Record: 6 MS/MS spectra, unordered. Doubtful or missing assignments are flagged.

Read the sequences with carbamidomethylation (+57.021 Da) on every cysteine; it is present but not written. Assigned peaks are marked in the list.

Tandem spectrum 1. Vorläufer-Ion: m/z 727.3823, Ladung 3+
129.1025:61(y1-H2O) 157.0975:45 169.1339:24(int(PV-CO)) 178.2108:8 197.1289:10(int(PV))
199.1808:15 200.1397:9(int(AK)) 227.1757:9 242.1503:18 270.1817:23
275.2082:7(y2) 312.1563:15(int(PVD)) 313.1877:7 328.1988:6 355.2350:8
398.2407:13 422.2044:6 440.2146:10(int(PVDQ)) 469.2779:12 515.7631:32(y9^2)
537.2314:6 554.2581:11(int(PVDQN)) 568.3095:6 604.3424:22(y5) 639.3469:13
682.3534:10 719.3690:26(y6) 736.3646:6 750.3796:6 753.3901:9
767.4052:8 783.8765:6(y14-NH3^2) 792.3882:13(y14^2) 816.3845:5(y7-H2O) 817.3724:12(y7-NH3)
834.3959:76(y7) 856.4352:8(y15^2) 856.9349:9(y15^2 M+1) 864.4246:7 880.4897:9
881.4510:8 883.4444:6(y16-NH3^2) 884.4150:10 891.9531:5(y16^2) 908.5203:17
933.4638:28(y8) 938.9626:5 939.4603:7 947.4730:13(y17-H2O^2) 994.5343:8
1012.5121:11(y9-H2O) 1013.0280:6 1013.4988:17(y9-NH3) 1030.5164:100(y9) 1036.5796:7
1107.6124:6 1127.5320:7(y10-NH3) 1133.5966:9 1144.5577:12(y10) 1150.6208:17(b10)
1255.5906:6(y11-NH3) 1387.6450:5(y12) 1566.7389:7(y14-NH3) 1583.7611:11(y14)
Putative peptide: [+42.0106]-LLQ[+0.9840]AKPVDQNPVDDTNNKK
Conf.: good, 90%
Next best: -
Precursor mass error: +6.0 ppm

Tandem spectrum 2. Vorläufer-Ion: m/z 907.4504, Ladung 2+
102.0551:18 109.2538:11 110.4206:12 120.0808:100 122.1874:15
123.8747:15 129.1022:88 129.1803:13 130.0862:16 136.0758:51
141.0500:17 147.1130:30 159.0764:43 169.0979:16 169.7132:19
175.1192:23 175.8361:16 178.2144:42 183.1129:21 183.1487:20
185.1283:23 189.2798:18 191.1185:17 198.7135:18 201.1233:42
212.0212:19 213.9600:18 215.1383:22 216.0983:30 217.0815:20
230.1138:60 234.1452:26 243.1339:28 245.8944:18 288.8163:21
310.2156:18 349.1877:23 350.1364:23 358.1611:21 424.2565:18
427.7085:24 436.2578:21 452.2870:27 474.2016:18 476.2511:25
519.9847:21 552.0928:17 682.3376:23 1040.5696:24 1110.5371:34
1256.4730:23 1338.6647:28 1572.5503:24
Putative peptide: unassigned

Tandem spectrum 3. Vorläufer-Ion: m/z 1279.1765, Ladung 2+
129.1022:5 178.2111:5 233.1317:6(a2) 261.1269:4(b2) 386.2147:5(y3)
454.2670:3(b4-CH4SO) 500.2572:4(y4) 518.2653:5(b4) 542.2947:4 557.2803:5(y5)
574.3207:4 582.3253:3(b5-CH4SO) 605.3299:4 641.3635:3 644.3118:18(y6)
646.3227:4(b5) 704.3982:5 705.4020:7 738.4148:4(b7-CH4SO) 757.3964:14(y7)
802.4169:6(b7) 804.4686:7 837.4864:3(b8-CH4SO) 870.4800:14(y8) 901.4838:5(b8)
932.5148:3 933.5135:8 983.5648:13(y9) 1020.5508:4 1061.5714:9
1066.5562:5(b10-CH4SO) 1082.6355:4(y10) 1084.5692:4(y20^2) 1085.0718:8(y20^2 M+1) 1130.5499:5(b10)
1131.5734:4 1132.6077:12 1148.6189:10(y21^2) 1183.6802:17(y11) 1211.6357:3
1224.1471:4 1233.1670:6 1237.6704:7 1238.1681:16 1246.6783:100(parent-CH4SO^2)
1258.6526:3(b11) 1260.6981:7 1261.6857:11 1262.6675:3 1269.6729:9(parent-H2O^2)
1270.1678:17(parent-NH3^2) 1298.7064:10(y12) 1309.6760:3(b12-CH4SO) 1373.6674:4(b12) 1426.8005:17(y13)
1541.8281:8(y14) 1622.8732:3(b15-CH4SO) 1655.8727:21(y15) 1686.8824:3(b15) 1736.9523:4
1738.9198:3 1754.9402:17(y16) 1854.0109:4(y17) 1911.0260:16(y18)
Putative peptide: M[+15.9949]LKEQGVVNDKDTVIIISGNPNR at M+1
Conf.: firm, 99%
Next best: -

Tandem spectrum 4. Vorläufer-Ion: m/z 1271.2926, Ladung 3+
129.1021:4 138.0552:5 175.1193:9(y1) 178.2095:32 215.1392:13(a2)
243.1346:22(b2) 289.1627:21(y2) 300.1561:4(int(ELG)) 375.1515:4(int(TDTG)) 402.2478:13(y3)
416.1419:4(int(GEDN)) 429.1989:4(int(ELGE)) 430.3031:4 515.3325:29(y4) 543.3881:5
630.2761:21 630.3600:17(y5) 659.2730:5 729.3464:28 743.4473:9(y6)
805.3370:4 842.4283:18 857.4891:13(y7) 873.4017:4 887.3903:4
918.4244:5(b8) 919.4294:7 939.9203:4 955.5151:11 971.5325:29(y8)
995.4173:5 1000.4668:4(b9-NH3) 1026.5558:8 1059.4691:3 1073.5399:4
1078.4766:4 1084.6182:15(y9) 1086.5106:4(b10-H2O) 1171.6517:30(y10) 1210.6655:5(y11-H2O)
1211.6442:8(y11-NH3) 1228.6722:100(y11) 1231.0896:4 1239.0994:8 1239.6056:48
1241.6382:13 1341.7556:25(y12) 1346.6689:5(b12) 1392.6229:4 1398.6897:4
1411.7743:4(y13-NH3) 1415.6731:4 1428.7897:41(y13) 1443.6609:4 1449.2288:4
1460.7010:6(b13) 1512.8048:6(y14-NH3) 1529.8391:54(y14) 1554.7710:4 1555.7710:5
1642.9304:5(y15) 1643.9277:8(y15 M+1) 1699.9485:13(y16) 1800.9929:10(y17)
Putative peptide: IELGEDNFVSKNNM[+15.9949]STTDTGITSLGSLNNLDLINR
Conf.: firm, 99%
Next best: -
Precursor mass error: -0.6 ppm

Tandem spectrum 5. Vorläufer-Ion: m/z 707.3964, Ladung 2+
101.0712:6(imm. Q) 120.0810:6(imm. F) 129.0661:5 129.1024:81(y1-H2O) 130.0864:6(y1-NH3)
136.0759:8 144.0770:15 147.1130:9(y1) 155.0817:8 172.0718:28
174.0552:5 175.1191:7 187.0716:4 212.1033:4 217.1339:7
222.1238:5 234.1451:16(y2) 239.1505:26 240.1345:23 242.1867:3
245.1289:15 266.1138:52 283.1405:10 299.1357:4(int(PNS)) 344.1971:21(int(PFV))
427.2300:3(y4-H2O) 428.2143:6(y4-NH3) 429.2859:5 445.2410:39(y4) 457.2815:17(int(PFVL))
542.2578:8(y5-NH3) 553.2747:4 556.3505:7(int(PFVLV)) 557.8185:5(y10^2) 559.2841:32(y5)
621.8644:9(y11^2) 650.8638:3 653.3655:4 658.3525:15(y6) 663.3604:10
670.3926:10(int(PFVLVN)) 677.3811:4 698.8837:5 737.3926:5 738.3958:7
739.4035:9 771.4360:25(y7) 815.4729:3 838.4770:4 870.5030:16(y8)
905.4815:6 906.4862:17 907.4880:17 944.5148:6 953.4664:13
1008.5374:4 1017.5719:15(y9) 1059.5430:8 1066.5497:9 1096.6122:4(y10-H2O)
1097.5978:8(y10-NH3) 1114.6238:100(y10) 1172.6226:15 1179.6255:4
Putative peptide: [+42.0106]-QKPFVLVNPNSK at M+1
Conf.: fair, 65%
Next best: [+42.0106]-Q[+0.9840]KPFVLVNPNSK, speculative, 35%
A deamidated peptide is hard to tell from a heavier isotope of the unmodified one.

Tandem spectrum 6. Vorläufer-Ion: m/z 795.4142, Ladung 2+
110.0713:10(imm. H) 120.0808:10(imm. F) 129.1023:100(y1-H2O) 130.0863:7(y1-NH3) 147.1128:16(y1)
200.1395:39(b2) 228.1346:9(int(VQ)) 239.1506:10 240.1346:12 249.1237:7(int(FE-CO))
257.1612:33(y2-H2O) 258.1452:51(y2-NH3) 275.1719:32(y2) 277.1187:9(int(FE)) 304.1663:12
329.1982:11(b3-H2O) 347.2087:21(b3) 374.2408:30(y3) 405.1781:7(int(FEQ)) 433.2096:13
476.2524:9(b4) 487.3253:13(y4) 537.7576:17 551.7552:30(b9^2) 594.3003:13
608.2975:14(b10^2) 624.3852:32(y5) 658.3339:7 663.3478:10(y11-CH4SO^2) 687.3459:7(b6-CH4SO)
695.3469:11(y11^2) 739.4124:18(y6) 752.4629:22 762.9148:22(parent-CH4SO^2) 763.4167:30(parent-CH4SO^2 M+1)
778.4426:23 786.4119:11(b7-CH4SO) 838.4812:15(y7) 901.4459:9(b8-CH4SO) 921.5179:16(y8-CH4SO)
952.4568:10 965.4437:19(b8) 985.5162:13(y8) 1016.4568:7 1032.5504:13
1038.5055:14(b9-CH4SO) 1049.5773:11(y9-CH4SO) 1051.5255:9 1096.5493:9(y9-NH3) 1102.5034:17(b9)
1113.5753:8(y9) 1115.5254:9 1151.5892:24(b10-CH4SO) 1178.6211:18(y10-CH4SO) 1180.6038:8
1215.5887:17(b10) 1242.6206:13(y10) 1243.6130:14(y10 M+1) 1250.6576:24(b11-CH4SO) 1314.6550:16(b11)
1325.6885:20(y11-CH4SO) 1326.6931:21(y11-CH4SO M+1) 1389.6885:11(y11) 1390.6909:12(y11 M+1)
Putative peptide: AKFEQM[+15.9949]VDHLVQK at M+1
Conf.: firm, 99%
Next best: -

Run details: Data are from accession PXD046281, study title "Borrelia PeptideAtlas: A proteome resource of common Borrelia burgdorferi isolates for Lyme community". Species: Borreliella burgdorferi.